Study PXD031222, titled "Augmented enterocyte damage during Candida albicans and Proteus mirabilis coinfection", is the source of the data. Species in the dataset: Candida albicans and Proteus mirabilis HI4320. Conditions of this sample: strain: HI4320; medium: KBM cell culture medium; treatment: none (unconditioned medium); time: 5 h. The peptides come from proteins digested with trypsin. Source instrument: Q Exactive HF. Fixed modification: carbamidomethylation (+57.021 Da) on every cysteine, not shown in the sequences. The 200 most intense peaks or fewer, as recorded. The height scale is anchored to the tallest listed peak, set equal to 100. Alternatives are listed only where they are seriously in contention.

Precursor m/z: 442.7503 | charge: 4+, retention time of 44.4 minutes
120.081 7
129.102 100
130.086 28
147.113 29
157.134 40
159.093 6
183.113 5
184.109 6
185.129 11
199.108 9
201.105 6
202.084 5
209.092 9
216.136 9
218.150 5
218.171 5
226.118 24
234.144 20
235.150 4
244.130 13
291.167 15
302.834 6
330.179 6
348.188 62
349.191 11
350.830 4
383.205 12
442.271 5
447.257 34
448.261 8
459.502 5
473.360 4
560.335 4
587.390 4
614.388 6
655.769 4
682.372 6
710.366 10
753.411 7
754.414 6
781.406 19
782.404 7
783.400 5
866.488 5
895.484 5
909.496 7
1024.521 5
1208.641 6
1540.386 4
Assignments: 147.113 is y1 +K, 234.144 is y2 +S, 291.167 is y3 +G, 348.188 is y4 +G, 447.257 is y5 +V, 560.335 is y6 +I, 185.129 is b2 +AL, 1208.641 is b11, 129.102 is y1-H2O, 130.086 is y1-NH3, 216.136 is y2-H2O, 330.179 is y4-H2O, 157.134 is a2, 202.084 is int. GGS, 244.130 is int. DK, 383.205 is int. PER, 710.366 is int. PERPMV, 235.150 is y2+i, 349.191 is y4+i, 448.261 is y5+i
Suggested sequence: ALDKPERPMVAIVGGSK
ID confidence: probable
Modifications: none
Chemical formula: C77H134N22O23S
Calculated monoisotopic mass: 1766.9713 Da
Error: +0.5 ppm
Backbone bonds with an ion: 7 of 16
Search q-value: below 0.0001
Protein: Phosphoglycerate kinase (pgk, B4EUH8)
Organism: Proteus mirabilis
Measured neutral mass: 1766.972 Da
Residues whose order the peaks leave open: A1-L2, D3-A11